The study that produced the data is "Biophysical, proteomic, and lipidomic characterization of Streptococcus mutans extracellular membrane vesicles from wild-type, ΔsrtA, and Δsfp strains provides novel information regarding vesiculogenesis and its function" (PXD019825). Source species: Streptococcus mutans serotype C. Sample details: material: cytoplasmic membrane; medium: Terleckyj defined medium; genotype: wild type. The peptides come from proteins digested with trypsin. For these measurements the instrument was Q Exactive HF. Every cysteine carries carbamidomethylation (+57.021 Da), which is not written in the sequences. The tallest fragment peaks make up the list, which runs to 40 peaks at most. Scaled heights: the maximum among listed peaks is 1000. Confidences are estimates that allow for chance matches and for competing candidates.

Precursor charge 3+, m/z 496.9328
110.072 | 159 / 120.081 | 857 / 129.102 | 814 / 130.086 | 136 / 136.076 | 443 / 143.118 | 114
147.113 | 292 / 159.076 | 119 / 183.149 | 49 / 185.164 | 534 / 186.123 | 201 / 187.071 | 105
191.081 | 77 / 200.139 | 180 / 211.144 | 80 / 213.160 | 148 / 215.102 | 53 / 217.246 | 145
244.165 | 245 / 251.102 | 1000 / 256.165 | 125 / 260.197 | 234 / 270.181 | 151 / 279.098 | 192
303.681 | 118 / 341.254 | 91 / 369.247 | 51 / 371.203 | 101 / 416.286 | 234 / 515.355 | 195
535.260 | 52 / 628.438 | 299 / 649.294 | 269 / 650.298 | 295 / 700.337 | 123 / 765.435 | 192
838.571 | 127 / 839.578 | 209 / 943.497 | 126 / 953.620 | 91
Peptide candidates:
#1 IVDAFSTNFHLPK - probable
Modified residues: none | Chemical formula: C70H105N17O19 | Calculated monoisotopic mass: 1487.7773 Da | Share of listed intensity explained: 37% | Protein match: S-adenosylmethionine:tRNA ribosyltransferase-isomerase (queA, Q8DV72) | Organism: Streptococcus mutans | Order not fixed by the main ion series: I1-V2, D3-F5, S6-L11
Assigned peaks: y1 147.113 | y2 244.165 | y8 943.497 | b2 213.160 | y1-H2O 129.102 | y1-NH3 130.086 | a2 185.164 | immonium H 110.072 | immonium F 120.081
Probable co-eluting peptide: DYAGKNPLLVGVLK, charge 3, m/z 496.29; its peaks: y2 260.197 | b2 279.098 | y4 416.286 | y5 515.355 | y6 628.438 | b6 649.294 | y8 838.571